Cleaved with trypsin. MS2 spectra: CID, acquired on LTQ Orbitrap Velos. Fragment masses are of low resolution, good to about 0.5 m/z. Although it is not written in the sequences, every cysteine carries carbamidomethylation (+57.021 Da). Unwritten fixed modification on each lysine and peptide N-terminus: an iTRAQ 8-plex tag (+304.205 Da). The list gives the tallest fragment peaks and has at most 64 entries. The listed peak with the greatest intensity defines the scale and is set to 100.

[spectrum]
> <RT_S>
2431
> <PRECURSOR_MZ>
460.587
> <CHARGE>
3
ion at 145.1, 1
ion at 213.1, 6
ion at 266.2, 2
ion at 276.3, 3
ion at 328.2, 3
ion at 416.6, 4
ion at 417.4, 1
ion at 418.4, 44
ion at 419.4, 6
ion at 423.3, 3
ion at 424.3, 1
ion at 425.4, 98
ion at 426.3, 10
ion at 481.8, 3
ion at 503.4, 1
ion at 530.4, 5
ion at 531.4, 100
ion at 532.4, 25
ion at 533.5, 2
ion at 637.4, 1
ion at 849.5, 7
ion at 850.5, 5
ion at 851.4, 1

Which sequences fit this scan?
  LIPDDVM[Oxidation]TR [99%]

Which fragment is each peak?
* 531.4 = b2+
* 425.4 = y7++
* 418.4 = b1+
* 532.4 = b2+ 13C
* 849.5 = y7+
* 419.4 = b1+ 13C
* 423.3 = y3+
* 276.3 = y2+
* 481.8 = y8++
* 637.4 = y5+
* 424.3 = y3+ 13C

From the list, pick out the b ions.
b1 and b2.

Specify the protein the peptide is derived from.
GTP:AMP phosphotransferase AK3, mitochondrial (Ak3, A0A8I6G902, Rattus norvegicus), residues 65 to 73.

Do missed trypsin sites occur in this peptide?
Zero.

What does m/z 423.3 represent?
The ion at m/z 423.3 is y3+, corresponding to the last 3 residues (MTR), charge 1+.